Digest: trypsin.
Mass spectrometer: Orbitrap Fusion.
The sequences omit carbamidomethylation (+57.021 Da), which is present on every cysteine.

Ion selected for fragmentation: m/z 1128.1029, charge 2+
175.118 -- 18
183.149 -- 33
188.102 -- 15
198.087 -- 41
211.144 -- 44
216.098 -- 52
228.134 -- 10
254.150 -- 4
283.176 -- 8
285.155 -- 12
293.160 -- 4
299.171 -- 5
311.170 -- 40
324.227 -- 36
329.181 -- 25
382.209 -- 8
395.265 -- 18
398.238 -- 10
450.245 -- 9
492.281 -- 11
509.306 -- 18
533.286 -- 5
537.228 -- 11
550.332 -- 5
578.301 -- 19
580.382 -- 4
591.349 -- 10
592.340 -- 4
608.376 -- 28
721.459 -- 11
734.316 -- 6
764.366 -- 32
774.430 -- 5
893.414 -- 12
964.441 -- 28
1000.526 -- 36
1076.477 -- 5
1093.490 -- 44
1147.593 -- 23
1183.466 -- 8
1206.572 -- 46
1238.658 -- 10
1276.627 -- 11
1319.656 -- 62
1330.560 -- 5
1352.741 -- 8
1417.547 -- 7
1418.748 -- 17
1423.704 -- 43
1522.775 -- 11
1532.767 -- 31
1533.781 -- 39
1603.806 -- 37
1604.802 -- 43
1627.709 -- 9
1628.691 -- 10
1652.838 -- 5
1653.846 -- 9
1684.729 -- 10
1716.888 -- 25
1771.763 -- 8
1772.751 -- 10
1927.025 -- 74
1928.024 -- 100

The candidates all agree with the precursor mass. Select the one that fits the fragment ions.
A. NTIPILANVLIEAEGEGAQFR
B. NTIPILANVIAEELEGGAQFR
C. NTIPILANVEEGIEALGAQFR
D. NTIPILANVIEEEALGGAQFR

NTIPILANVLIEAEGEGAQFR, listed as A. The counts of b and y ions that match are 15 for A, 13 for B, 11 for C and 12 for D.

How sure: 0.99
Ion assignments: {"175.118": "y1", "183.149": "internal IP-CO", "188.102": "a2", "198.087": "b2-H2O", "211.144": "internal IP", "216.098": "b2", "285.155": "internal ANV", "299.171": "internal LAN", "311.170": "b3-H2O", "324.227": "internal IPI", "329.181": "b3", "395.265": "internal PILA", "398.238": "internal LANV", "450.245": "y3", "509.306": "internal PILAN", "578.301": "y5", "608.376": "internal PILANV", "764.366": "y7", "893.414": "y8", "964.441": "y9", "1093.490": "y10", "1206.572": "y11", "1319.656": "y12", "1532.767": "y14", "1533.781": "y14 isotope", "1603.806": "y15", "1604.802": "y15 isotope", "1716.888": "y16", "1927.025": "y18", "1928.024": "y18 isotope"}